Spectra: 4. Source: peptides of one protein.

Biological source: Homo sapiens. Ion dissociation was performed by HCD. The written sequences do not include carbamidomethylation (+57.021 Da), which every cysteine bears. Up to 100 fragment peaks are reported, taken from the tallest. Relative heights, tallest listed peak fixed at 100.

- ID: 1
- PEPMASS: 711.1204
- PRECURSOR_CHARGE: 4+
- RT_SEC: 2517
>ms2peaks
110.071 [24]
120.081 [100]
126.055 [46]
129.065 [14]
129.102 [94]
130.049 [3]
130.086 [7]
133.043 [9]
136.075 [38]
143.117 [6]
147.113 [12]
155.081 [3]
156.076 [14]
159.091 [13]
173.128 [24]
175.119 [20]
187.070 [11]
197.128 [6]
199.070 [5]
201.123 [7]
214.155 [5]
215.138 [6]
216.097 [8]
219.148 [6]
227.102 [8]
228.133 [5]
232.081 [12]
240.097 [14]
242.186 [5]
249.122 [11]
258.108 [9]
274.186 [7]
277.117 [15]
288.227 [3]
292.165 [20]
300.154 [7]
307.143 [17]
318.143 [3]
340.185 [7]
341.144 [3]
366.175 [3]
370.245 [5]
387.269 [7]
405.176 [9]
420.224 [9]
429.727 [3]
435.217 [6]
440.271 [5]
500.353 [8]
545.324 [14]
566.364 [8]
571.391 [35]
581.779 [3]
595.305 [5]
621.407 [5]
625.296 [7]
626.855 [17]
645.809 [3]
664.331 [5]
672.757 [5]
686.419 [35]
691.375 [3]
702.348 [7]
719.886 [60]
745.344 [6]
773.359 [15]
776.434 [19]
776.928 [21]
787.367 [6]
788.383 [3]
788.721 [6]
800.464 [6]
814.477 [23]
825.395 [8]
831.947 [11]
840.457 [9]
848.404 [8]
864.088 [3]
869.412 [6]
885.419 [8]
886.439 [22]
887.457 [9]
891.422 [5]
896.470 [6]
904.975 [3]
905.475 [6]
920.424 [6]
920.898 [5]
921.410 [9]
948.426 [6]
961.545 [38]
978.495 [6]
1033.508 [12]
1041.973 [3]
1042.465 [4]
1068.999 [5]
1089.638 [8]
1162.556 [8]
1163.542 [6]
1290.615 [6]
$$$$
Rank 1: IKQNCELFEQLGEYKFQN(deam)ALLVR
Reliability: almost certain, 98%
Annotation: y1 175.119; y2 274.186; y3 387.269; y4 500.353; y5 571.391; y6 686.419; y7 814.477; y8 961.545; y9 1089.638; y9^2 545.324; y10^2 626.855; y11^2 691.375; y12^2 719.886; y13^2 776.434; y14^2 840.457; y15^2 904.975; b2 242.186; b3 370.245; b6 773.359; b7 886.439; b8 1033.508; b9 1162.556; b9^2 581.779; b10 1290.615; b10^2 645.809; b11^2 702.348; y14-NH3^2 831.947; y15-NH3^2 896.470; b7-NH3 869.412; b7-NH3^2 435.217; internal-GE 187.070; internal-EQ-H2O 240.097; internal-FE-CO 249.122; internal-EQ 258.108; internal-FE 277.117; internal-YK 292.165; internal-LGE 300.154; internal-FEQ 405.176; immonium F 120.081; immonium C(cam) 133.043; immonium Y 136.075; y15^2 13C 905.475

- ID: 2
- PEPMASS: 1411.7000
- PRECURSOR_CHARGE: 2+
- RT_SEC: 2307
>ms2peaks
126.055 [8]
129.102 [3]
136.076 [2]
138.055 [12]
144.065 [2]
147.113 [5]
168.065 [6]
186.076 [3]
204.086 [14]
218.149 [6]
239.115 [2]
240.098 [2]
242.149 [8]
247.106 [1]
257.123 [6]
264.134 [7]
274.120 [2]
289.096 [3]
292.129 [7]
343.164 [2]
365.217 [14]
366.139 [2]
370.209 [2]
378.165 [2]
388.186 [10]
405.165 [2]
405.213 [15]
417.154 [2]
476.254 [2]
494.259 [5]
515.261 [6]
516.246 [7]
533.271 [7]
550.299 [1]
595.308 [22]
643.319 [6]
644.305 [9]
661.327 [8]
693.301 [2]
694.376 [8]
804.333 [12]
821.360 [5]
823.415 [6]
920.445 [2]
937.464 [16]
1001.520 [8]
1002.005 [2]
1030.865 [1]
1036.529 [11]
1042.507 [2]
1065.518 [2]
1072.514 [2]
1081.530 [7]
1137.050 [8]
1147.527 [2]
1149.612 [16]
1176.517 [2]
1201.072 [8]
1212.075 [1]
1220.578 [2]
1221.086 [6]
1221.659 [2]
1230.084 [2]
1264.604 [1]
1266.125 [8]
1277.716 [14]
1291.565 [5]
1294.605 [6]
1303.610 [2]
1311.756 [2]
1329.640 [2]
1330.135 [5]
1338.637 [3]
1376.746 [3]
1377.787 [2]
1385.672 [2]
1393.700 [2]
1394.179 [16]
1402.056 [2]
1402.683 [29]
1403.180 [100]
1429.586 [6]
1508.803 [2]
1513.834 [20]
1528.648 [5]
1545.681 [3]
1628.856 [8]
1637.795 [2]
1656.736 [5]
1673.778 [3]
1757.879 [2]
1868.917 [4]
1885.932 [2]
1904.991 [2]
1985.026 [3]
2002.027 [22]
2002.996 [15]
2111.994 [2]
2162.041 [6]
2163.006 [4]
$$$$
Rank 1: QYLQQCPFEDHVKLVNEVTEFAK
Reliability: almost certain, 99%
Annotation: y1 147.113; y2 218.149; y3 365.217; y4 494.259; y5 595.308; y6 694.376; y7 823.415; y8 937.464; y9 1036.529; y10 1149.612; y11 1277.716; y13 1513.834; y14 1628.856; y16 1904.991; y17 2002.027; y17^2 1001.520; y18 2162.041; y18^2 1081.530; y21^2 1266.125; b2 292.129; b3 405.213; b4 533.271; b5 661.327; b6 821.360; b12 1545.681; b13 1673.778; b15 1885.932; b22^2 1338.637; y1-H2O 129.102; y4-H2O 476.254; y8-NH3 920.445; y18-H2O^2 1072.514; y19-NH3^2 1137.050; y20-NH3^2 1201.072; b2-H2O 274.120; b3-NH3 388.186; b4-H2O 515.261; b4-NH3 516.246; b5-H2O 643.319; b5-NH3 644.305; b6-NH3 804.333; b9-H2O 1176.517; b11-NH3 1429.586; b12-NH3 1528.648; b13-NH3 1656.736; b15-NH3 1868.917; b17-NH3 2111.994; b20-H2O^2 1220.578; b20-NH3^2 1221.086; b21-NH3^2 1294.605; b22-H2O^2 1329.640; b22-NH3^2 1330.135; a2 264.134; precursor-H2O^2 1402.683; precursor-NH3^2 1403.180; internal-LQ 242.149; internal-QQ 257.123; internal-QC 289.096; internal-VNE 343.164; internal-LQQ 370.209; internal-TEF 378.165; internal-QQC 417.154; immonium Y 136.076

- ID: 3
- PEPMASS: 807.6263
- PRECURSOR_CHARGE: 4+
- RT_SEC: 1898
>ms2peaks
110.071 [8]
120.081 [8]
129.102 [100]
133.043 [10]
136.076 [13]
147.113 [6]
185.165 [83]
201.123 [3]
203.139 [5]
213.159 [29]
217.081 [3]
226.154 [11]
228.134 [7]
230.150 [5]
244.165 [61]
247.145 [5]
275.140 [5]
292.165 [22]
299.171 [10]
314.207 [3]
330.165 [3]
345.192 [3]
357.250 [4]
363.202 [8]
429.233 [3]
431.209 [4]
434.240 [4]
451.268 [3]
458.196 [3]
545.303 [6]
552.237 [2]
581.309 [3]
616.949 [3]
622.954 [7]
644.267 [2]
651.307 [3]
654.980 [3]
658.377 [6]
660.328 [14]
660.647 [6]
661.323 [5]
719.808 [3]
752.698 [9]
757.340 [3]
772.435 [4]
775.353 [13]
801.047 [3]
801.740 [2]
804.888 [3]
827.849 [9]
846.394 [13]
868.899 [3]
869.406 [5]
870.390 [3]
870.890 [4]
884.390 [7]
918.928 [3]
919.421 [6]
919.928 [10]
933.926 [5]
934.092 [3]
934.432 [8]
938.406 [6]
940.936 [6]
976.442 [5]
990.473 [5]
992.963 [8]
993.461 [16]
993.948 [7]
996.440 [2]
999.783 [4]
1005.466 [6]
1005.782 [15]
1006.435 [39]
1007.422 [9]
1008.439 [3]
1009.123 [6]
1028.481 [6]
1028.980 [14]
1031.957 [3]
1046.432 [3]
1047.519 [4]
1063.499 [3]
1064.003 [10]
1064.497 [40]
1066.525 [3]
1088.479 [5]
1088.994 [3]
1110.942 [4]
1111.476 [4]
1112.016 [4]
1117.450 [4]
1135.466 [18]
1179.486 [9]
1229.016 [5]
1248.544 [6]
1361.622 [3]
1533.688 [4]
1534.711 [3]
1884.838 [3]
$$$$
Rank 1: LVTDLTKVHTECCHGDLLECADDRADLA
Reliability: almost certain, 99%
Annotation: y2 203.139; y5 545.303; y6 660.328; y7 775.353; y8 846.394; y9 1006.435; y10 1135.466; y11 1248.544; y12 1361.622; y14 1533.688; y19^2 1110.942; y20^2 1179.486; y21^2 1229.016; y26^3 1005.782; b2 213.159; b3 314.207; b4 429.233; b16^2 933.926; b16^3 622.954; b17^2 990.473; b17^3 660.647; b26^3 1009.123; y7-H2O 757.340; y10-H2O 1117.450; a2 185.165; internal-TDL 330.165; internal-ADDR 458.196; immonium H 110.071; immonium C(cam) 133.043; b16^2 13C 934.432

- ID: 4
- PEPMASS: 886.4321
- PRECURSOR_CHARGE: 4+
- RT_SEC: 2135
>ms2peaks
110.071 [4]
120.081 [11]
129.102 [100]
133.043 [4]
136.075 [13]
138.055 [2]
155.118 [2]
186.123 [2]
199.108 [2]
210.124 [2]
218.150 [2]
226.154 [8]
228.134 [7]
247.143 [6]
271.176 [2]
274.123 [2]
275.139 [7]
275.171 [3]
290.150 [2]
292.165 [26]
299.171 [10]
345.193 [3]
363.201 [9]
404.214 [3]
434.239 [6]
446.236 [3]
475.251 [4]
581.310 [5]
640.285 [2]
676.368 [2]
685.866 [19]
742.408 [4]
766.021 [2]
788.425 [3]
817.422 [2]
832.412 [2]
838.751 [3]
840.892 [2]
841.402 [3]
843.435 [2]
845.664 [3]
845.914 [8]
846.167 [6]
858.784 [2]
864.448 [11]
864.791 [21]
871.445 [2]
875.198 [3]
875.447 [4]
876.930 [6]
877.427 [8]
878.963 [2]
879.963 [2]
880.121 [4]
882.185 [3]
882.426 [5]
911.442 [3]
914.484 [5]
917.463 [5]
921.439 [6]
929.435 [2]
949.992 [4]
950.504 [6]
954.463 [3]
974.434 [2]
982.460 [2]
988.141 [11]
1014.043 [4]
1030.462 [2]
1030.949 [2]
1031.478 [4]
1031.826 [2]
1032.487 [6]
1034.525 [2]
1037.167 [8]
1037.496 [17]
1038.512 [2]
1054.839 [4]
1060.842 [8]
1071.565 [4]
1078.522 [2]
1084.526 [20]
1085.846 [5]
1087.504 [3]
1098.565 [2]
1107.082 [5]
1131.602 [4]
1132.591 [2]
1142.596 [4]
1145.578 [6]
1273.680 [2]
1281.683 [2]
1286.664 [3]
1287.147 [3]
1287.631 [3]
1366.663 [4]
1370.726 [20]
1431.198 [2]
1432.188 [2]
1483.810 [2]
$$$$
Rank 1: YKAAFTECCQAADKAACLLPKLDELRDEGKA
Reliability: almost certain, 99%
Annotation: y2 218.150; y3 275.171; y4 404.214; y7 788.425; y8 917.463; y9 1032.487; y10 1145.578; y11 1273.680; y12 1370.726; y12^2 685.866; y13 1483.810; y13^2 742.408; y15^2 878.963; y16^2 914.484; y17^2 949.992; y18^2 1014.043; y18^3 676.368; y19^2 1071.565; y20^2 1107.082; y21^2 1142.596; y24^2 1366.663; y24^3 911.442; y25^2 1431.198; y25^3 954.463; y26^3 988.141; y27^3 1037.167; y28^3 1060.842; y29^3 1084.526; y30^4 845.664; b2 292.165; b3 363.201; b4 434.239; b5 581.310; b18^2 1030.462; y20-NH3^2 1098.565; b2-NH3 275.139; b3-H2O 345.193; precursor-NH3^4 882.185; internal-GK 186.123; internal-PK 226.154; internal-KAA 271.176; internal-CL 274.123; internal-AAF 290.150; immonium F 120.081; immonium C(cam) 133.043; immonium Y 136.075; y30^4 13C 845.914; y30^4 13C2 846.167; y27^3 13C 1037.496

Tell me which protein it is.
Albumin (ALB, P02768).

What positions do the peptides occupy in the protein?
QYLQQCPFEDHVKLVNEVTEFAK (53-75), YKAAFTECCQAADKAACLLPKLDELRDEGKA (185-215), LVTDLTKVHTECCHGDLLECADDRADLA (258-285), IKQNCELFEQLGEYKFQNALLVR (412-434).

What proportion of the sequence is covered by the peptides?
The covered part amounts to 105 of 609 residues (17%).